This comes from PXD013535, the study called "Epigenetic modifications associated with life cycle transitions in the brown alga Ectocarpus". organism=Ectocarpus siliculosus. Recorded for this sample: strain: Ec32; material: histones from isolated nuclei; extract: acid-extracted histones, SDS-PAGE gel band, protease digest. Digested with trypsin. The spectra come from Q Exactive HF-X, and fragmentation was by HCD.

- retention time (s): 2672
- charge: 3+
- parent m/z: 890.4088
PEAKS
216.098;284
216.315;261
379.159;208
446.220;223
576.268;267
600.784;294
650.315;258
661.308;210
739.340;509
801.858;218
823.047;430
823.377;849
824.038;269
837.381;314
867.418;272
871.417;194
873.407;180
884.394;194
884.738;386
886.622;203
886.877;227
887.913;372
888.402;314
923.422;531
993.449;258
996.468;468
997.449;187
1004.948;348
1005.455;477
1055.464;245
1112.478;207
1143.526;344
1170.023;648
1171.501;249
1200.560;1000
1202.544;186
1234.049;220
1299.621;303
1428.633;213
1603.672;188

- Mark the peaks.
  576.268: y5 | 739.340: y6 | 867.418: y7 | 1143.526: y9 | 1200.560: y10 | 600.784: y10^2 | 1299.621: y11 | 650.315: y11^2 | 801.858: y13^2 | 887.913: y15^2 | 923.422: y16^2 | 1004.948: y17^2 | 1055.464: y18^2 | 1112.478: y19^2 | 1170.023: y20^2 | 1234.049: y21^2 | 446.220: b4 | 661.308: b6 | 996.468: b9 | 837.381: b15^2 | 884.394: precursor-H2O^3 | 884.738: precursor-NH3^3 | 216.098: int(NT) | 379.159: int(NTY) | 1005.455: y17^2 isotope

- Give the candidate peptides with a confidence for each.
  1. TTKDNTYATAC[Carbamidomethyl]E[Methyl]VGFEKYNTADR - very strong

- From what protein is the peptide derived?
  Alkaline phosphatase (Esi_0016_0048, D7FLI4), residues 157 to 179.

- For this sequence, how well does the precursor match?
  The error is -1.1 ppm, given a calculated m/z of 890.4098.

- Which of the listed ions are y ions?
  y5, y6, y7, y9, y10, y11, y13, y15, y16, y17, y18, y19, y20 and y21.

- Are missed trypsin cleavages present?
  After K3 and K17; 2 in total.